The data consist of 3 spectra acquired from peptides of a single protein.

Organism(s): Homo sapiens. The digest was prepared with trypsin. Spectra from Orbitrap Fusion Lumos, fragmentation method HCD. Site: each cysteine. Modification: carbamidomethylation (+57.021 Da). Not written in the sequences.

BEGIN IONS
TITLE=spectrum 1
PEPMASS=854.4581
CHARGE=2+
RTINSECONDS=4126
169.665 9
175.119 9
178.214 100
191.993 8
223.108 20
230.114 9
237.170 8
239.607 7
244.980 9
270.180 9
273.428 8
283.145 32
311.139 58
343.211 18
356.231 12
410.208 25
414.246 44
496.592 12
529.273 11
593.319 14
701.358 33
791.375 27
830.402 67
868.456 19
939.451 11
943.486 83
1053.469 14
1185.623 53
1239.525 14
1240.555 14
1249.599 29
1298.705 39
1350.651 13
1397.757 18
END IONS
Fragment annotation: y1 175.12, a2 283.15, b2 311.14, y3 343.21, internal-LK(gg) 356.23, b3 410.21, y4 414.25, y5 529.27, y10++ 593.32, y7 701.36, y8 830.40, y9 943.49, y10 1185.62, y11 1298.71
Candidate: YFVLK(gg)LETADAPAR
Assignment confidence: 0.99

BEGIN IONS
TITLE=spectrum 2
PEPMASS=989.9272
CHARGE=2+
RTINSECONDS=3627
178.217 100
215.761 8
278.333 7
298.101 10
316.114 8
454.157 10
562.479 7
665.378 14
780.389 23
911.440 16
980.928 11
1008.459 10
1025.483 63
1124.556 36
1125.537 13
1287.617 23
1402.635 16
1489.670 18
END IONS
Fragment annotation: b3-H2O 298.10, b3 316.11, y4 665.38, y5 780.39, y6 911.44, p-H2O++ 980.93, y7-NH3 1008.46, y7 1025.48, y8 1124.56, y9 1287.62, y10 1402.64, y11 1489.67
Candidate: EADSSSDYVNMDFTK(gg)R
Assignment confidence: 0.99

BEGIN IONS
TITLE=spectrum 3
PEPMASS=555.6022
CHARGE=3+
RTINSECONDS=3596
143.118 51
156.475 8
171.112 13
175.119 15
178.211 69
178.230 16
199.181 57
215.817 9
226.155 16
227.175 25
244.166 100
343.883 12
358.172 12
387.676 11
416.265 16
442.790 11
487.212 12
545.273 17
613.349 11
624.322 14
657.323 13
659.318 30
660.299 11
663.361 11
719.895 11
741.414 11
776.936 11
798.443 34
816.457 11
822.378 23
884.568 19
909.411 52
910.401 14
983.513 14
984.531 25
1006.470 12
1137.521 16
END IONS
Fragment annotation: a2 143.12, b2 171.11, y2-H2O 226.16, y2 244.17, internal-DK(gg) 358.17, internal-DK(gg)E 487.21, y4 545.27, b5 657.32, y5 659.32, y6 822.38, y7 909.41, y9 1137.52
Candidate: GLDK(gg)EVSYNWDPK
Assignment confidence: 0.99

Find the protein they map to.
Insulin receptor substrate 4 (IRS4, O14654).

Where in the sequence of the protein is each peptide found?
YFVLKLETADAPAR (95-108), GLDKEVSYNWDPK (840-852), EADSSSDYVNMDFTKR (914-929).

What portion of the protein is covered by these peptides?
Of the 1257 residues in the protein, the peptides cover 43, or 3%.